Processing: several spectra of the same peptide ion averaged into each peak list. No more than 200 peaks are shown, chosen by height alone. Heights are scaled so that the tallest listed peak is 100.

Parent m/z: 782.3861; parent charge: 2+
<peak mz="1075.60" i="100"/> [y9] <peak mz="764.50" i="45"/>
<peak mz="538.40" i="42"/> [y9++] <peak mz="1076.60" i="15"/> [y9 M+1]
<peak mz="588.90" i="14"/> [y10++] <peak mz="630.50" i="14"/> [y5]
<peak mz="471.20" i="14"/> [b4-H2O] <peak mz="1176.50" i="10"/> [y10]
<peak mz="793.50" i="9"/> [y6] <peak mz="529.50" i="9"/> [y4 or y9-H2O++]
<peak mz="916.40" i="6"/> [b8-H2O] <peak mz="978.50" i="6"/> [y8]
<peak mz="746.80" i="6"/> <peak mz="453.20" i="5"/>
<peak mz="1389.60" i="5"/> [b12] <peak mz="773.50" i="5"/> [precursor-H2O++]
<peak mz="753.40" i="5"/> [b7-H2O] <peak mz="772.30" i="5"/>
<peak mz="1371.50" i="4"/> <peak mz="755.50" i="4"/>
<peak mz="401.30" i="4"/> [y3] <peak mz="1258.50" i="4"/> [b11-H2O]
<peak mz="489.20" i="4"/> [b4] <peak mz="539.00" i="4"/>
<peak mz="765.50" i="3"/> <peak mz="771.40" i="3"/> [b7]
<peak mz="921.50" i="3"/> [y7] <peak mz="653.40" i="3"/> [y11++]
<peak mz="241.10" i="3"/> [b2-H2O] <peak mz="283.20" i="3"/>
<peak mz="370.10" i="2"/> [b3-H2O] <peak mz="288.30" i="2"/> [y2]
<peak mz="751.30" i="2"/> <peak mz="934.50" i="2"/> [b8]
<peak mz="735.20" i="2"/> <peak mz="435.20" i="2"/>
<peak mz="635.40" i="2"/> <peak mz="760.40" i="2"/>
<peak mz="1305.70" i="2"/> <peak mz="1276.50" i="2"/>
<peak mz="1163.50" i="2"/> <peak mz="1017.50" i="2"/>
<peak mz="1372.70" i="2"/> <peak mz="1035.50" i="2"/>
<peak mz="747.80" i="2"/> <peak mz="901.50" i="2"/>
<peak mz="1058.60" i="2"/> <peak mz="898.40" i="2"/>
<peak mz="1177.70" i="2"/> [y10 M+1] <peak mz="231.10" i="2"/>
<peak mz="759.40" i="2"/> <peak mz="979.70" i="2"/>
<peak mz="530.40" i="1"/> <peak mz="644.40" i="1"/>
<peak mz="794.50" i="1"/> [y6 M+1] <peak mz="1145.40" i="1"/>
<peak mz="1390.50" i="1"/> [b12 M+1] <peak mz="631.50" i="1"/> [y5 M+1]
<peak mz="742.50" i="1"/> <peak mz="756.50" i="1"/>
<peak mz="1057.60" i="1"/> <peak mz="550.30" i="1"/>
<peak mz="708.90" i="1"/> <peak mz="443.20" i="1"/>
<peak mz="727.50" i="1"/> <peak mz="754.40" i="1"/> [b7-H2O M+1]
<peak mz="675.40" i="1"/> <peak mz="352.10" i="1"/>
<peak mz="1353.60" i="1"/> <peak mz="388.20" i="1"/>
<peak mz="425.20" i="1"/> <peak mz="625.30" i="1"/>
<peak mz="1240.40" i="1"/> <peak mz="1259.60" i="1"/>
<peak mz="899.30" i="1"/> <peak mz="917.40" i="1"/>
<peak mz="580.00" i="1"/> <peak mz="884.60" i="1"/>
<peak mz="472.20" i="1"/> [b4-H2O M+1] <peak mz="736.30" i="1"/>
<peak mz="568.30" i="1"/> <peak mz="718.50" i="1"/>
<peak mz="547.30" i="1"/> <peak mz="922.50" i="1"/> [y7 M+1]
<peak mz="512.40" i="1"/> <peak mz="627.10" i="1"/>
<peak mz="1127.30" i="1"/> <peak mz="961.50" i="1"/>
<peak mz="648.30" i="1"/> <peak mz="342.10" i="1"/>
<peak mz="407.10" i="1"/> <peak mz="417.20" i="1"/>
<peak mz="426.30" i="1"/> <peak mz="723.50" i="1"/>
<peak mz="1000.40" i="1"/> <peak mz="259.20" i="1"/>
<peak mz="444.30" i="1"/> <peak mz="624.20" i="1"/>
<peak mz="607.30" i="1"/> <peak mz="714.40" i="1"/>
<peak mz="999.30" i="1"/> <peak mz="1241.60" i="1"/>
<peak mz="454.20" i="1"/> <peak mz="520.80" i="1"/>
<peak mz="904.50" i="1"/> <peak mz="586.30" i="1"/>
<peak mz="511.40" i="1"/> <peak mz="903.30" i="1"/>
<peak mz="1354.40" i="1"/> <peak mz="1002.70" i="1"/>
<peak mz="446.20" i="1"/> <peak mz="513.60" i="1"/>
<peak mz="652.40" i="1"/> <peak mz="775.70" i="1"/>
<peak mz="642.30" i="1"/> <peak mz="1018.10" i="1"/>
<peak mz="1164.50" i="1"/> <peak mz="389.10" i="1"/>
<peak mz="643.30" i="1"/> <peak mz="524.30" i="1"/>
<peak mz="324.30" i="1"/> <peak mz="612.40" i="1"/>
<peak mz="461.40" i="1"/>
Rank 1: EEETPGQYTQLLR 0.99
Mods: none
Formula: C67H106N18O25
Intensity explained: 64%
Backbone bonds with an ion: 10 of 12
Organism: Schizosaccharomyces pombe
Order not fixed by the main ion series: T9-Q10

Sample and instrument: The sample is from Schizosaccharomyces pombe. Peptides were fragmented with CID. Fragment tolerance: 0.5 m/z.